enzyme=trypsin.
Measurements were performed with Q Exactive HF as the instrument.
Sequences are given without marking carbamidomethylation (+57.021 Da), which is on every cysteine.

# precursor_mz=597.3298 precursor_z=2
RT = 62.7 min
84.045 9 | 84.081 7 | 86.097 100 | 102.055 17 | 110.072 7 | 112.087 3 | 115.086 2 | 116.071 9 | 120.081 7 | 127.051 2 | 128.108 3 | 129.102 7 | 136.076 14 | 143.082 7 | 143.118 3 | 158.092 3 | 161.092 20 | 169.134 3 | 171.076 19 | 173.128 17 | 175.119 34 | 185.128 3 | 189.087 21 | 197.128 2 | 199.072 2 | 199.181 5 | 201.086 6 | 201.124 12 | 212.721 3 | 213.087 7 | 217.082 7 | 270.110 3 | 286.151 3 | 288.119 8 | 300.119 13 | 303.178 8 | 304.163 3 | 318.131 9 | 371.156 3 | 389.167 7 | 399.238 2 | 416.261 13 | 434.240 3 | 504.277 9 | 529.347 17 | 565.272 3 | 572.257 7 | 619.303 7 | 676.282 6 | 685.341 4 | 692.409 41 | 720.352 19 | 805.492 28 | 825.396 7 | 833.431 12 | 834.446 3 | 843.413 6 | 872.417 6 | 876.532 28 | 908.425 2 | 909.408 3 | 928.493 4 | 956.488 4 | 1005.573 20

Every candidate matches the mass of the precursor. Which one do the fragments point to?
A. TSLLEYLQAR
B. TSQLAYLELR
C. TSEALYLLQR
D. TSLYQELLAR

Choice C (TSEALYLLQR).

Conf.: secure, 99%
Peak annotations: {"84.045": "immonium E-H2O", "86.097": "immonium L/I", "102.055": "immonium E", "112.087": "immonium R-NH3", "136.076": "immonium Y", "158.092": "y1-NH3", "161.092": "a2", "171.076": "b2-H2O", "175.119": "y1", "185.128": "int. AL", "189.087": "b2", "199.072": "int. SE-H2O", "201.086": "int. EA", "217.082": "int. SE", "270.110": "int. SEA-H2O", "286.151": "y2-NH3", "288.119": "int. SEA", "300.119": "b3-H2O", "303.178": "y2", "318.131": "b3", "371.156": "b4-H2O", "389.167": "b4", "399.238": "y3-NH3", "416.261": "y3", "529.347": "y4", "692.409": "y5", "805.492": "y6", "876.532": "y7", "1005.573": "y8"}